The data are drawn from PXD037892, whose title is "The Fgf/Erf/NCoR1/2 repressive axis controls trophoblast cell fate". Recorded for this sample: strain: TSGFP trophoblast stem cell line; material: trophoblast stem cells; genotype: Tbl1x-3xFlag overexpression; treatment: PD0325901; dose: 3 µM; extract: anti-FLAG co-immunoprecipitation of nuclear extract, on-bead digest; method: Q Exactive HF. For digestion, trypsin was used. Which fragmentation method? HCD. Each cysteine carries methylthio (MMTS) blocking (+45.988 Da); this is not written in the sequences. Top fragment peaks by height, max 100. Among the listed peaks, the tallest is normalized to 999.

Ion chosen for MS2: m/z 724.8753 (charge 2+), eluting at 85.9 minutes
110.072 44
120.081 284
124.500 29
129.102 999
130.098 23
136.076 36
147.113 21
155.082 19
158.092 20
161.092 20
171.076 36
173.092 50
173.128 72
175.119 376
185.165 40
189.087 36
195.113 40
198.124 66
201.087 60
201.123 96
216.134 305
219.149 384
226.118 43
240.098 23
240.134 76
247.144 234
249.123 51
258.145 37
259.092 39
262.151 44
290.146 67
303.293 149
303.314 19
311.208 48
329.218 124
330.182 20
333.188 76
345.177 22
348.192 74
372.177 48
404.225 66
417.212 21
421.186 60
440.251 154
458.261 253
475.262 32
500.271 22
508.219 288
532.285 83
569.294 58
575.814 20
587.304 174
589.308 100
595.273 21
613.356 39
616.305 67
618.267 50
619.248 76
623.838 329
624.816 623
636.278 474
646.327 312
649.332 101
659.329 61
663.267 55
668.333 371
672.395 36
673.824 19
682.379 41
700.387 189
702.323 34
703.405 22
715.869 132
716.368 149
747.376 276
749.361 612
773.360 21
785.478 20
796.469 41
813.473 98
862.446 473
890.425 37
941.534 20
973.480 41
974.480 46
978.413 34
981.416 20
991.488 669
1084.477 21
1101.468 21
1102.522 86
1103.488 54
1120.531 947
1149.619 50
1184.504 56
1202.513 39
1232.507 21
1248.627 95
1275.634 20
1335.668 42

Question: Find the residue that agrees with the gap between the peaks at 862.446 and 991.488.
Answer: The residue matching the gap of 129.042 is glutamate (E), residue mass 129.043.

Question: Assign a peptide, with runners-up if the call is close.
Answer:
* LSKEELIQSMDR	0.99

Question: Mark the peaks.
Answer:
175.119 y1
290.146 y2
421.186 y3
508.219 y4
636.278 y5
749.361 y6
862.446 y7
991.488 y8
1120.531 y9
1248.627 y10
624.816 y10^2
1335.668 y11
668.333 y11^2
201.123 b2
329.218 b3
458.261 b4
587.304 b5
700.387 b6
813.473 b7
941.534 b8
158.092 y1-NH3
618.267 y5-H2O
619.248 y5-NH3
973.480 y8-H2O
1102.522 y9-H2O
616.305 y10-NH3^2
659.329 y11-H2O^2
311.208 b3-H2O
440.251 b4-H2O
569.294 b5-H2O
682.379 b6-H2O
173.128 a2
672.395 a6
785.478 a7
715.869 parent-H2O^2
716.368 parent-NH3^2
198.124 int. SK-H2O
216.134 int. SK
240.134 int. KE-H2O
258.145 int. KE
259.092 int. EE
345.177 int. SKE
372.177 int. EEL
500.271 int. KEEL
974.480 y8-H2O M+1